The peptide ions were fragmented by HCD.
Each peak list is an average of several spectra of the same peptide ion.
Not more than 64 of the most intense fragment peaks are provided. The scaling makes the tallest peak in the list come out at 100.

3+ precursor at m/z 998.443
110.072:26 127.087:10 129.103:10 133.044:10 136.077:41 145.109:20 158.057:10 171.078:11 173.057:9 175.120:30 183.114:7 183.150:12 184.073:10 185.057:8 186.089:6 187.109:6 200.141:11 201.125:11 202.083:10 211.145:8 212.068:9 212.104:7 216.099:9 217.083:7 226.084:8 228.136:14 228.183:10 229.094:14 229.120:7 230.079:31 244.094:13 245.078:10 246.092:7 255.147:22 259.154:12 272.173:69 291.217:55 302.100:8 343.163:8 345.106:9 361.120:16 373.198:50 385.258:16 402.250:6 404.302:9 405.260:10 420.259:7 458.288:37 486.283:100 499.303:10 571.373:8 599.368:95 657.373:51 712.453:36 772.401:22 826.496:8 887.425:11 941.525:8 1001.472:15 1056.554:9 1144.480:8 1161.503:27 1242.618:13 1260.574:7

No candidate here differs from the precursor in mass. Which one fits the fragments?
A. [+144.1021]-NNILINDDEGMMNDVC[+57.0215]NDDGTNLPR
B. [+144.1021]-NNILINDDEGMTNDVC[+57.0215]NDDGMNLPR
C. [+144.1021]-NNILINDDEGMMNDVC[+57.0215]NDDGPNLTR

A fits best.

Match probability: 99%
Labelled peaks:
* 133.044 = C(cam) immonium
* 145.109 = whole tag
* 173.057 = DG internal
* 175.120 = y1
* 183.150 = LP-CO internal
* 200.141 = NI-CO internal
* 202.083 = ND-CO internal
* 211.145 = LP internal
* 216.099 = TN internal
* 217.083 = DE-CO internal
* 228.136 = NI internal
* 230.079 = ND internal
* 245.078 = DE internal
* 246.092 = MN internal
* 255.147 = y2-NH3
* 259.154 = b1
* 272.173 = y2
* 302.100 = DEG internal
* 343.163 = IND internal
* 345.106 = NDD internal
* 361.120 = MND internal
* 373.198 = b2
* 385.258 = y3
* 458.288 = a3
* 486.283 = b3
* 499.303 = y4
* 571.373 = a4
* 599.368 = b4
* 657.373 = y6
* 712.453 = b5
* 772.401 = y7
* 826.496 = b6
* 887.425 = y8
* 941.525 = b7
* 1001.472 = y9
* 1056.554 = b8
* 1144.480 = y10-NH3
* 1161.503 = y10
* 1242.618 = b10
* 1260.574 = y11